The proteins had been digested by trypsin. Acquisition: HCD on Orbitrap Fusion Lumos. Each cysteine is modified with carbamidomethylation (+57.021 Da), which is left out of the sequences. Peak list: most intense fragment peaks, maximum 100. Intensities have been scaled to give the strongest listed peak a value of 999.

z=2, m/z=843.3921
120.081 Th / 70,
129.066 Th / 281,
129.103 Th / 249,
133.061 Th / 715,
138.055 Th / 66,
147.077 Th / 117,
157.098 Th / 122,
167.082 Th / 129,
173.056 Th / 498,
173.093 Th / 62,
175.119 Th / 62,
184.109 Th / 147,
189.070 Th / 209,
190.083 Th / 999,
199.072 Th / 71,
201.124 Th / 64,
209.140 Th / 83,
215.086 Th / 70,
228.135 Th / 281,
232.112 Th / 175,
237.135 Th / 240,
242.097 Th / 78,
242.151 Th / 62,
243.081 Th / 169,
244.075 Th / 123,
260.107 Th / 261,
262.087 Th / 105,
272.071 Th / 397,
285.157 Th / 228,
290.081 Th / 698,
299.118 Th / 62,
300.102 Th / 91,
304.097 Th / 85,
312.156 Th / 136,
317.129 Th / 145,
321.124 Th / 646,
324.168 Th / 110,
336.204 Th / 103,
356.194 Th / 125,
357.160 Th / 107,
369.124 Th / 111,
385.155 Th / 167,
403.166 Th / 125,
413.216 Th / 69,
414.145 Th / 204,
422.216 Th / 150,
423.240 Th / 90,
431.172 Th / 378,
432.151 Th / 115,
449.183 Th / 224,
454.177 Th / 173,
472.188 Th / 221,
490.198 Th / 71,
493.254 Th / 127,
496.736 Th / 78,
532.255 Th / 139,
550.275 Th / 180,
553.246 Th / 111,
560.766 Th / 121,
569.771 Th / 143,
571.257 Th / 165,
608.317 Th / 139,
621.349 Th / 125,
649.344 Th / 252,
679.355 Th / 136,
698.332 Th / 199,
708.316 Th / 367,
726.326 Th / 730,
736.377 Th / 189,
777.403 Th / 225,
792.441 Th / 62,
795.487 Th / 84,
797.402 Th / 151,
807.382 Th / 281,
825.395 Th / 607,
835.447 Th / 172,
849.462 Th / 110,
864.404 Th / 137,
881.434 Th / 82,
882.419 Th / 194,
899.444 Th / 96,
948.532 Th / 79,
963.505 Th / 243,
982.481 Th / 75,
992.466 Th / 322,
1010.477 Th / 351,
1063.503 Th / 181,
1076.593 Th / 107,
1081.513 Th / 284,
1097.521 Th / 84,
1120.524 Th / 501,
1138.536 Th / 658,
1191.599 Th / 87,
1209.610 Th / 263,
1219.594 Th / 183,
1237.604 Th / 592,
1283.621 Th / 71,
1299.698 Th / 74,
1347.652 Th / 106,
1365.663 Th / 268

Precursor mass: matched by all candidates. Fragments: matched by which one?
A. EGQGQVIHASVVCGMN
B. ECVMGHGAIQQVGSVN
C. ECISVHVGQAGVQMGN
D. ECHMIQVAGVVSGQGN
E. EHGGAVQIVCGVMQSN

Answer: C, ECISVHVGQAGVQMGN.

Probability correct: 99%
Peak annotations:
m/z 133.061: y1
m/z 190.083: y2
m/z 321.124: y3
m/z 449.183: y4
m/z 1097.521: y11
m/z 1283.621: y13
m/z 290.081: b2
m/z 403.166: b3
m/z 490.198: b4
m/z 726.326: b6
m/z 825.395: b7
m/z 882.419: b8
m/z 1010.477: b9
m/z 1081.513: b10
m/z 1138.536: b11
m/z 569.771: b11²⁺
m/z 1237.604: b12
m/z 1365.663: b13
m/z 173.056: y2-NH3
m/z 304.097: y3-NH3
m/z 431.172: y4-H2O
m/z 272.071: b2-H2O
m/z 385.155: b3-H2O
m/z 472.188: b4-H2O
m/z 571.257: b5-H2O
m/z 708.316: b6-H2O
m/z 807.382: b7-H2O
m/z 864.404: b8-H2O
m/z 992.466: b9-H2O
m/z 496.736: b9-H2O²⁺
m/z 1063.503: b10-H2O
m/z 532.255: b10-H2O²⁺
m/z 1120.524: b11-H2O
m/z 560.766: b11-H2O²⁺
m/z 1219.594: b12-H2O
m/z 1347.652: b13-H2O
m/z 262.087: a2
m/z 698.332: a6
m/z 797.402: a7
m/z 982.481: a9
m/z 1209.610: a12
m/z 129.066: AG internal
m/z 129.103: VG-CO internal
m/z 157.098: VG internal
m/z 189.070: MG internal
m/z 201.124: IS internal
m/z 209.140: VH-CO internal
m/z 228.135: VQ internal
m/z 232.112: QM-CO internal
m/z 237.135: VH internal
m/z 260.107: QM internal
m/z 285.157: VGQ internal
m/z 317.129: QMG internal
m/z 324.168: SVH internal
m/z 336.204: VHV internal
m/z 356.194: VGQA internal
m/z 422.216: HVGQ internal
m/z 423.240: SVHV internal